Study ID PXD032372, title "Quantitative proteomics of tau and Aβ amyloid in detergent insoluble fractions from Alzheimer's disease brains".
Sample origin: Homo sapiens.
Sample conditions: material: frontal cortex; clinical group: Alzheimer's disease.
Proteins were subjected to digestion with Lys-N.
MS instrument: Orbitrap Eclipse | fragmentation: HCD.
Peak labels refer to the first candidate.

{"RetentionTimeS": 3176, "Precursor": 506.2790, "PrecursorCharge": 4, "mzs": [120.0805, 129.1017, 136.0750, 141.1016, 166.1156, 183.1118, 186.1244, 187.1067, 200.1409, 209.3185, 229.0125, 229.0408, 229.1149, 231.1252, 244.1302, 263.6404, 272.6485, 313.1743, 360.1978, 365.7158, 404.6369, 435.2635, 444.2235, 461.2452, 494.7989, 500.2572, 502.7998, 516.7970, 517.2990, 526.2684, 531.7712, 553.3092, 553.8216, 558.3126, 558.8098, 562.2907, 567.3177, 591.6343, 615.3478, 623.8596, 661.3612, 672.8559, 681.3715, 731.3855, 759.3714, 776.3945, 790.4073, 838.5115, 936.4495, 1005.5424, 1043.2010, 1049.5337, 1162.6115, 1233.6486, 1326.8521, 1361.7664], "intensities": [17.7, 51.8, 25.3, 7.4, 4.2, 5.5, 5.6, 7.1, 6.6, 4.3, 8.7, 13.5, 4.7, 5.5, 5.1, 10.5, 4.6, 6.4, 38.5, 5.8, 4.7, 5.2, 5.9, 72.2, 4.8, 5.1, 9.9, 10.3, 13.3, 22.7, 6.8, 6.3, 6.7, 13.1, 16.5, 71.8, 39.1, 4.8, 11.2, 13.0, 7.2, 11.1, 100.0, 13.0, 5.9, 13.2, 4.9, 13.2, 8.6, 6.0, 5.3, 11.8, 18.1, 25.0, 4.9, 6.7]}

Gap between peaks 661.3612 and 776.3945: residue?
The peaks are 115.0333 apart, matching aspartate (D) with residue mass 115.0269.

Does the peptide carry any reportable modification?
No, there is none to report.

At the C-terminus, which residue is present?
The residue is arginine (R).

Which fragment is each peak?
m/z 360.1978: y3
m/z 461.2452: y4
m/z 231.1252: y4^2
m/z 562.2907: y5
m/z 661.3612: y6
m/z 776.3945: y7
m/z 200.1409: b2
m/z 435.2635: b8^2
m/z 516.7970: b9^2
m/z 567.3177: b10^2
m/z 623.8596: b11^2
m/z 681.3715: b12^2
m/z 444.2235: y4-NH3
m/z 272.6485: y5-H2O^2
m/z 759.3714: y7-NH3
m/z 183.1118: b2-NH3
m/z 558.3126: b10-H2O^2
m/z 558.8098: b10-NH3^2
m/z 615.3478: b11-NH3^2
m/z 672.8559: b12-NH3^2
m/z 136.0750: imm Y
m/z 517.2990: b9^2 13C

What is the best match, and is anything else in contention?
KALLERTGYTLDVTTGQR [secure]

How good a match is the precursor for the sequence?
The calculated m/z equals 506.2799; accordingly, the error equals -1.8 ppm.